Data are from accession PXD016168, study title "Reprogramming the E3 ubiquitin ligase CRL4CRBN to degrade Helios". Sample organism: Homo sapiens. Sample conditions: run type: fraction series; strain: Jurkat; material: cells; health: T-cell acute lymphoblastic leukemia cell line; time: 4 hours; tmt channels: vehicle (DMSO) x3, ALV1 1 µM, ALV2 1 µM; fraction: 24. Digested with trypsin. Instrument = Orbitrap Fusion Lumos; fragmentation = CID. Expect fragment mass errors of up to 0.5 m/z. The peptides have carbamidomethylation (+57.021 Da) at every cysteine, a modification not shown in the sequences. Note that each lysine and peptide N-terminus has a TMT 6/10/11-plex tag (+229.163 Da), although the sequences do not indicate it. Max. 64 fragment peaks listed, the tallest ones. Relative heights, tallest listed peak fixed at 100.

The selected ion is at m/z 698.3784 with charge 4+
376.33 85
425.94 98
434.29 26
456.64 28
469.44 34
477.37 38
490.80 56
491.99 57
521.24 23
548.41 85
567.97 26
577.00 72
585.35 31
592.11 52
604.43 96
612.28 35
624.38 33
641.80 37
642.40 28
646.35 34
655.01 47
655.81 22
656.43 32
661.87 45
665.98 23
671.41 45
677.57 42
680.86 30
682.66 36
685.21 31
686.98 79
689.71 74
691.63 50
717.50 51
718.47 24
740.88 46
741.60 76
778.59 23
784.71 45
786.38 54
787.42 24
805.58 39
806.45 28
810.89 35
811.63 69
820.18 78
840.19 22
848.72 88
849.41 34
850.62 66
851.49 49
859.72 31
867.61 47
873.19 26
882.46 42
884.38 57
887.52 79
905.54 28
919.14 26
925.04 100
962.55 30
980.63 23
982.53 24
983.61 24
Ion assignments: 376.33 -> y1 | 477.37 -> y2 | 624.38 -> y3 | 850.62 -> y5 | 982.53 -> b8 | 691.63 -> b12^2 | 784.71 -> b14^2 | 820.18 -> b15^2 | 884.38 -> b17^2 | 469.44 -> a3 or y6^2 | 740.88 -> y13^2 or b13^2 | 848.72 -> y15^2 or b16^2
Possible peptides:
- GPLLEDGALSQAVSAGASSPEFTK (secure, 99%)
PTMs: only the fixed ones | Formula: C117[13C]8H202N28[15N]2O41 | Mass error: -0.3 ppm | Explained intensity: 22% | Bond coverage: 9 of 23 | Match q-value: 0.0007 | From protein: Protein FAM98A (FAM98A, Q8NCA5) | Residues: 21-44 | Species: Homo sapiens